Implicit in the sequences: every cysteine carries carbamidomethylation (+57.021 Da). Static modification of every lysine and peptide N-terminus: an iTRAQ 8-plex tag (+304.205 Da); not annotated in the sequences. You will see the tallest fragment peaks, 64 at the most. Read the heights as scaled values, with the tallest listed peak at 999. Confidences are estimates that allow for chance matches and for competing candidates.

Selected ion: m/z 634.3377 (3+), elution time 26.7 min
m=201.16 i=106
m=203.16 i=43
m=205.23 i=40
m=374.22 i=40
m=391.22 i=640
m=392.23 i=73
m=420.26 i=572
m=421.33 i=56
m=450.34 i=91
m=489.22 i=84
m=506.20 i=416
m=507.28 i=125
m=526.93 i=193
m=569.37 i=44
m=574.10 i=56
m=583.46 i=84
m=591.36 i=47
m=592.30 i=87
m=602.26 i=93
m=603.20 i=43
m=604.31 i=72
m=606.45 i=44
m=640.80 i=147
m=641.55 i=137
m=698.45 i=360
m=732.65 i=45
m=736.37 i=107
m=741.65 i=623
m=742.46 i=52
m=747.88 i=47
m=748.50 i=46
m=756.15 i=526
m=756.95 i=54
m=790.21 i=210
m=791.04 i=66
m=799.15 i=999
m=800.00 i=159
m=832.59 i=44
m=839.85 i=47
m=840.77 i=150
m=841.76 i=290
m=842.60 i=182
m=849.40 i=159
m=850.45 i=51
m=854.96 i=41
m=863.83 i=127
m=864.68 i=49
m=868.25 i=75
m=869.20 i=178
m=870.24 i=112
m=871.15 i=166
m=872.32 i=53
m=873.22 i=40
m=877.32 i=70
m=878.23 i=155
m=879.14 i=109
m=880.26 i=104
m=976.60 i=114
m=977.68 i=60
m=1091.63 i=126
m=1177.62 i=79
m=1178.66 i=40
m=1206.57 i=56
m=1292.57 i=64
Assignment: DSIKLDDDSER, probability 0.99
PTMs: only the fixed ones; Precursor mass error: -4.5 ppm; Bonds covered: 9 of 10; Protein: Cullin-associated NEDD8-dissociated protein 1 (Cand1, P97536)
What each peak is: y3-NH3 374.22, y3 391.22, b1 420.26, b1 M+1 421.33, y4-NH3 or b2-H2O 489.22, y4 506.20, b4++ 526.93, b5++ 583.46, a3 592.30, b3-H2O 602.26, b3-H2O M+1 603.20, y5-NH3 604.31, b6++ 640.80, y8++ 641.55, y6 736.37, y10++ 741.65, b8++ 756.15, b9++ 799.15, y7 849.40, y7 M+1 850.45, b10-H2O++ 854.96, b10++ 863.83

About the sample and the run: The specimen is from Rattus rattus. The protease here was trypsin. Instrument = LTQ Orbitrap Velos; fragmentation = CID. The fragment scans are low resolution (about ±0.5 m/z).